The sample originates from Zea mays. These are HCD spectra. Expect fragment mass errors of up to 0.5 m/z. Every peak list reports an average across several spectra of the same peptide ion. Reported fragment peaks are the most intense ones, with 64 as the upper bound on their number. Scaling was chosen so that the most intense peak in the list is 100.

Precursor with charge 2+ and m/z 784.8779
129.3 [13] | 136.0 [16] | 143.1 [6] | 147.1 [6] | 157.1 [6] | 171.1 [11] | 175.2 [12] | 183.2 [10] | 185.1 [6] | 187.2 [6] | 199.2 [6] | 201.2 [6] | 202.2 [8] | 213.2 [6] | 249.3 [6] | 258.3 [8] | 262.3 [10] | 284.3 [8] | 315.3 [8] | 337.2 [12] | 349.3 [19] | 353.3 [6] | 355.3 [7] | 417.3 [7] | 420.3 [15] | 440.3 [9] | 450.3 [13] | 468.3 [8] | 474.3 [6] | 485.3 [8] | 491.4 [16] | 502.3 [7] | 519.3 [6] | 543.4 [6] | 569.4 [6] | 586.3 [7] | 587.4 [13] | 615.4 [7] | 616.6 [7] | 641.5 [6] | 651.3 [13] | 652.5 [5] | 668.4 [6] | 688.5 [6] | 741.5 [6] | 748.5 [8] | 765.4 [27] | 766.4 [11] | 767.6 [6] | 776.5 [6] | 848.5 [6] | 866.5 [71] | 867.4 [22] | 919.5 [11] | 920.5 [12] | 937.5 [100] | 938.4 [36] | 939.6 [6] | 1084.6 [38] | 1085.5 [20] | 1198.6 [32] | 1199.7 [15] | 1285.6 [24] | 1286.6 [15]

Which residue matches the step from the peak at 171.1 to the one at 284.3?
The two peaks differ by 113.2; this matches leucine or isoleucine (L/I), residue mass 113.1.

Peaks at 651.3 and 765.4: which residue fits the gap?
Subtraction gives 114.1, which matches the residue mass of asparagine (N) (114.0).

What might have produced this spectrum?
LGLSNFATNC(+57.02)AASSR
Probability correct: 0.99

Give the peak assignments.
y(1) = 175.2; y(2) = 262.3; y(3) = 349.3; y(4) = 420.3; y(5) = 491.4; y(6) = 651.3; y(7) = 765.4; y(8) = 866.5; y(9) = 937.5; y(10) = 1084.6; y(11) = 1198.6; y(12) = 1285.6; b(2) = 171.1; b(3) = 284.3; b(5) = 485.3; y(1)-H2O = 157.1; y(5)-NH3 = 474.3; y(8)-H2O = 848.5; y(9)-H2O = 919.5; b(4)-H2O = 353.3; b(5)-NH3 = 468.3; b(6)-NH3 = 615.4; a(2) = 143.1; y(6) iso1 = 652.5; y(7) iso1 = 766.4; y(8) iso1 = 867.4; y(9) iso1 = 938.4; y(10) iso1 = 1085.5; y(11) iso1 = 1199.7; y(12) iso1 = 1286.6

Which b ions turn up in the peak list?
b2, b3 and b5.

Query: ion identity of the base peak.
m/z 937.5 is identified as y(9), representing the last 9 residues (ATNCAASSR), charge 1+.

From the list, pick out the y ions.
y1, y2, y3, y4, y5, y6, y7, y8, y9, y10, y11 and y12.

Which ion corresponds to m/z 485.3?
m/z 485.3 represents b(5), namely the first 5 residues (LGLSN), charge 1+.